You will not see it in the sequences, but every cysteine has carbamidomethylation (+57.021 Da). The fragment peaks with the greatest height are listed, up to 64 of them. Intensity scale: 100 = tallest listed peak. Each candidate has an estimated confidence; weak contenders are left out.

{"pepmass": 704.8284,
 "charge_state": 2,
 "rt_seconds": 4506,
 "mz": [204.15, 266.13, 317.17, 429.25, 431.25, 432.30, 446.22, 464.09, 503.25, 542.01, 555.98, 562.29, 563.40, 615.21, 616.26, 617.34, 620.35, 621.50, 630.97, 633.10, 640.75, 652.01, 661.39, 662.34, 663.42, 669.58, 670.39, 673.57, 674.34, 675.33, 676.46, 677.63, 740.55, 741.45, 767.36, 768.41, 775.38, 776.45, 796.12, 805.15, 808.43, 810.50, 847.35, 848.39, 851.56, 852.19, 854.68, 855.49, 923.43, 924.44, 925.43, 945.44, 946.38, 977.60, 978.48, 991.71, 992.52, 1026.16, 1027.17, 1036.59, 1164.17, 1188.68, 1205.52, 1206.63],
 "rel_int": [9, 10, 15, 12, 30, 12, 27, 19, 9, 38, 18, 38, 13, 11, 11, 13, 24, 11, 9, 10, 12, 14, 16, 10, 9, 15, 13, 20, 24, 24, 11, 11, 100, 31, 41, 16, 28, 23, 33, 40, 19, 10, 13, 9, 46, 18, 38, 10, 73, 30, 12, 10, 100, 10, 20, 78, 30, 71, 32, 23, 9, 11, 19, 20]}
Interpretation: GADEIDM[+15.9949]VMNIGK
Probability correct: 99%
Modified residues: oxidation on M7
Elemental formula: C57H97N15O22S2
Theoretical neutral mass: 1407.6374 Da
Precursor mass error: +3.4 ppm
Explained intensity: 23%
Species: Mesomycoplasma hyopneumoniae
Termini: one end was not made by the enzyme
Annotated peaks: 204.15 y2; 317.17 y3; 431.25 y4; 432.30 y4 isotope; 562.29 y5; 563.40 y5 isotope; 640.75 y11^2+; 661.39 y6; 808.43 y7; 847.35 b8; 848.39 b8 isotope; 923.43 y8; 924.44 y8 isotope; 978.48 b9; 1036.59 y9; 1205.52 b11

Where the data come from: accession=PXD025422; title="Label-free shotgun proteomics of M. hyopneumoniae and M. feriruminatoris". Species in the dataset: Mesomycoplasma hyopneumoniae 232 and Mycoplasma feriruminatoris. The sample: strain: 232; material: cells; medium: Hayflick medium without glucose with 0.5% sodium pyruvate; time: 48 h growth. The proteins had been digested by trypsin. How were the spectra acquired? On LTQ Orbitrap Velos, using CID. The fragment scans are low resolution (about ±0.5 m/z).